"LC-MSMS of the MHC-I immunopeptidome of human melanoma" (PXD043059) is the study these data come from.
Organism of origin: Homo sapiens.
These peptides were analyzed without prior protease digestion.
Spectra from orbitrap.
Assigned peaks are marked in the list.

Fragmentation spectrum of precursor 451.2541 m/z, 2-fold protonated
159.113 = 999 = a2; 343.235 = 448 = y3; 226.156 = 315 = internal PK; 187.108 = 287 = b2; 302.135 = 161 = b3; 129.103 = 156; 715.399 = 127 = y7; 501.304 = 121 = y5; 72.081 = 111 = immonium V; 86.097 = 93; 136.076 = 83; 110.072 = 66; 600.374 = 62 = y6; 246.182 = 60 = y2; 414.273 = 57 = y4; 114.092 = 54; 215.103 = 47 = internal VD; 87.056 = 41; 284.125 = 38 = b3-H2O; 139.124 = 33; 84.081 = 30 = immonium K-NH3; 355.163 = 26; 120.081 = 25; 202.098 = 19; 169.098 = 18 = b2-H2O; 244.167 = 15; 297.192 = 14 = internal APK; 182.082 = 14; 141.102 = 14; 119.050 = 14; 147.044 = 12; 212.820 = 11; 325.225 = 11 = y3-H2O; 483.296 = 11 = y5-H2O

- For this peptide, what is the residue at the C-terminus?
  Valine, V.

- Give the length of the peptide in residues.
  Residues: 9.

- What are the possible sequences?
    SVDVSAPKV [99%]

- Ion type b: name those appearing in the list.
  b2 and b3.